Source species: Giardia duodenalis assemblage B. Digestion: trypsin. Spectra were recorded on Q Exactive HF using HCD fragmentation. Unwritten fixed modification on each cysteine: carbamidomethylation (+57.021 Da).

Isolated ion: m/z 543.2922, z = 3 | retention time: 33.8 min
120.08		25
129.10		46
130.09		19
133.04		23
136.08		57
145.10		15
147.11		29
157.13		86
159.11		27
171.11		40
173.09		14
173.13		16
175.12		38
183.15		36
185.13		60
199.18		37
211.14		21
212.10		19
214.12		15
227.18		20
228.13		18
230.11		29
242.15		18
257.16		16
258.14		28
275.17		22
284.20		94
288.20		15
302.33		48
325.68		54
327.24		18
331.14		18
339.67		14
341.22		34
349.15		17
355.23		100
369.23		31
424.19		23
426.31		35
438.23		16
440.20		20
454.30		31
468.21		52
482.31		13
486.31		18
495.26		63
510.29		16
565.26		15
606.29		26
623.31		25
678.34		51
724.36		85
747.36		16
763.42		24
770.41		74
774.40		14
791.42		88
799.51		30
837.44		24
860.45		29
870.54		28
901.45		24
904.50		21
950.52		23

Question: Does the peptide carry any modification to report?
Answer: No, nothing to report.

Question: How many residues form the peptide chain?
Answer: Length: 14 residues.

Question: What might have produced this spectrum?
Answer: CGIHPILITQGYQK (confidence 0.99)

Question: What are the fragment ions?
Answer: 791.42 (b7), 724.36 (y6), 495.26 (y4), 136.08 (imm. Y), 468.21 (b4), 678.34 (b6), 129.10 (y1-H2O), 147.11 (y1), 258.14 (y2-NH3), 606.29 (y5-NH3), 623.31 (y5), 837.44 (y7), 763.42 (a7), 950.52 (y8), 133.04 (a1), 275.17 (y2), 904.50 (b8), 440.20 (a4), 130.09 (y1-NH3), 331.14 (b3), 349.15 (internal QGY), 257.16 (y2-H2O), 438.23 (y3), 565.26 (b5), 339.67 (b6++)